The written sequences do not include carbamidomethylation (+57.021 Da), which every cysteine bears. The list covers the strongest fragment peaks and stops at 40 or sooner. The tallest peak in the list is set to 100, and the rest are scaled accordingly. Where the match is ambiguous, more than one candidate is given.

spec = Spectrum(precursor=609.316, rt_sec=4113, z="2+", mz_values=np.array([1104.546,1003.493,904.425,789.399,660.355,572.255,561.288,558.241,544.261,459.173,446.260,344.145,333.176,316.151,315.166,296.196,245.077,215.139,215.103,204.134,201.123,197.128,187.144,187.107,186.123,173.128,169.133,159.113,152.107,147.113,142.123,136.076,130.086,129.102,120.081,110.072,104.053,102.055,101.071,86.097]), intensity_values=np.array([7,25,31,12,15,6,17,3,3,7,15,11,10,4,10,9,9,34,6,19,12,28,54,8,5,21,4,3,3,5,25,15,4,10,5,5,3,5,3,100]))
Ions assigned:
* 147.113 = y1 +K
* 204.134 = y2 +G
* 333.176 = y3 +E
* 446.260 = y4 +L
* 561.288 = y5 +D
* 660.355 = y6 +V
* 789.399 = y7 +E
* 904.425 = y8 +D
* 1003.493 = y9 +V
* 1104.546 = y10 +T
* 215.139 = b2 +IT
* 129.102 = y1-18
* 130.086 = y1-17
* 186.123 = y2-18
* 187.107 = y2-17
* 315.166 = y3-18
* 316.151 = y3-17
* 544.261 = y5-17
* 197.128 = b2-18
* 296.196 = b3-18
* 187.144 = a2
* 173.128 = int. TV-28
* 201.123 = int. TV
* 215.103 = int. VD
* 245.077 = int. DE
* 344.145 = int. VDE
* 459.173 = int. DEVD
* 86.097 = immonium L/I
* 102.055 = immonium E
Leading candidate: ITVDEVDLEGK - very high, 99%
Molecular formula: C52H88N12O21
Explained intensity: 87%
Bond coverage: 10 of 10
From protein: Lamin A/C (LOC127367327, A0A8C4EMZ1)
Organism: Dicentrarchus labrax
Measured neutral mass: 1216.617 Da
Order taken from the database: none

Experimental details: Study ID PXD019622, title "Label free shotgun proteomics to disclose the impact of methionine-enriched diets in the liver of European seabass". The origin of the sample is Dicentrarchus labrax. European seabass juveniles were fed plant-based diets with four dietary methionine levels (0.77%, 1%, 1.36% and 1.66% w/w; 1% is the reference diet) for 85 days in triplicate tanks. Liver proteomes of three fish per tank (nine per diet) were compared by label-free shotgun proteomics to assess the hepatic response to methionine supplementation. Recorded for this sample: material: liver; time: 85 days of feeding. Peptides were produced with trypsin as the protease. Data acquired on Q Exactive.